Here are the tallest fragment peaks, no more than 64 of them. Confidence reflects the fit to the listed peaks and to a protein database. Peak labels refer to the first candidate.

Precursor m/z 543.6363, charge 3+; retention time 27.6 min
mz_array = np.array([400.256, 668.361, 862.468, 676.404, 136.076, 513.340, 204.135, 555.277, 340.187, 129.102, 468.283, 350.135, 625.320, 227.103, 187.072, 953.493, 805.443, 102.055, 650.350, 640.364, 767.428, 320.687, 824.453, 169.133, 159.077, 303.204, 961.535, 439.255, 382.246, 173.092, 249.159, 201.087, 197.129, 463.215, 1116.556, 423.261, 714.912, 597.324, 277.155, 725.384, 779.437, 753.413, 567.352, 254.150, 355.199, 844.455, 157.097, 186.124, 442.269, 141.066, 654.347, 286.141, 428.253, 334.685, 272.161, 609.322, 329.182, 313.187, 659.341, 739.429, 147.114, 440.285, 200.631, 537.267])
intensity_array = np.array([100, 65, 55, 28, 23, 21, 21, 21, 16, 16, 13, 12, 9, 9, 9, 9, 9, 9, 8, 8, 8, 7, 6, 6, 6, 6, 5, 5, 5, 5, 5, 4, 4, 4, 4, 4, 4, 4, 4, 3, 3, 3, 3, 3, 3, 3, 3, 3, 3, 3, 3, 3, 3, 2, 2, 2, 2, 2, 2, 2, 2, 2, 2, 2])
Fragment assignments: 147.11 is y1, 204.14 is y2, 303.20 is y3, 400.26 is y4, 200.63 is y4(2+), 513.34 is y5, 676.40 is y6, 805.44 is y7, 862.47 is y8, 961.54 is y9, 714.91 is y13(2+), 779.44 is y14(2+), 201.09 is b2, 329.18 is b3, 555.28 is b5, 668.36 is b6, 334.69 is b6(2+), 767.43 is b7, 824.45 is b8, 953.49 is b9, 1116.56 is b10, 129.10 is y1-H2O, 186.12 is y2-H2O, 382.25 is y4-H2O, 844.46 is y8-H2O, 537.27 is b5-H2O, 650.35 is b6-H2O, 173.09 is a2, 640.36 is a6, 157.10 is int VG, 159.08 is int GE-CO, 169.13 is int PV-CO, 187.07 is int GE, 197.13 is int PV, 227.10 is int PE, 249.16 is int YL-CO, 254.15 is int PVG, 277.16 is int YL, 286.14 is int VGE, 340.19 is int PEI, 350.14 is int GEY, 355.20 is int EKP, 439.26 is int PEIV, 463.22 is int GEYL, 468.28 is int KPEI, 625.32 is int PEIVGE, 102.06 is imm(E), 136.08 is imm(Y)
Likeliest peptide: AEKPEIVGEYLPVGK - 99%
Theoretical neutral mass: 1627.8821 Da
Error: +3.0 ppm
Explained intensity: 92%
Protein match: Uncharacterized protein (Amuc_0476, B2UNU4)
Protein positions: 74-88
Cleavage: one end was not made by the enzyme
Residues the ladder does not order: P4-E5

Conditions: The sample was obtained from Akkermansia muciniphila ATCC BAA-835. Recorded for this sample: strain: MucT (ATCC BAA-835); material: cells; medium: basal medium; treatment: vehicle control; time: 21 h. The protein sample was treated with trypsin for digestion. MS/MS on Orbitrap Exploris 480, fragmentation by HCD.